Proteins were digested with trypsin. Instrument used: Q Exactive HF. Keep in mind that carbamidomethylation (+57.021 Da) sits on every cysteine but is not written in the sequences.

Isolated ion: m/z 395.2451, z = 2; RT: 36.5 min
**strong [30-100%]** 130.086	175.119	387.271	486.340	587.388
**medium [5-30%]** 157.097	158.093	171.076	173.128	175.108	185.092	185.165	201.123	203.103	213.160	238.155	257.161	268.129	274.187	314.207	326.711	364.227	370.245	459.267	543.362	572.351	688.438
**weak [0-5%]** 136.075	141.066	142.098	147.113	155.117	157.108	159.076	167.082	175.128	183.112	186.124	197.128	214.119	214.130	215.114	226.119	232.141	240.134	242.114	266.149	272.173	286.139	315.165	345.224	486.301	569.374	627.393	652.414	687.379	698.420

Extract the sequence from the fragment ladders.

Precursor at m/z 395.2451 and 2+, hence neutral mass 788.476 Da.

y ions, from the C-terminus, starting at water plus a proton (19.018):
y1 175.119: +156.101 = R
y2 274.187: +99.068 = V
y3 387.271: +113.084 = L/I
y4 486.340: +99.069 = V
y5 587.388: +101.048 = T
y6 688.438: +101.050 = T
From the end of the y ladder to the whole peptide (MH+): 101.04 = T

Spectrum assigned to TTTVLVR (calc. 788.476 Da). The ladders do not distinguish L from I.

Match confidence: 0.99
Annotated peaks: 157.108 y1-H2O, 158.093 y1-NH3, 173.128 internal TV-CO, 175.108 a2, 175.119 y1, 183.112 internal TV-H2O, 185.092 b2-H2O, 185.165 internal VL-CO, 201.123 internal TV, 203.103 b2, 213.160 internal VL, 257.161 y2-NH3, 274.187 y2, 286.139 b3-H2O, 314.207 internal TVL, 370.245 y3-NH3, 387.271 y3, 486.340 y4, 569.374 y5-H2O, 587.388 y5, 688.438 y6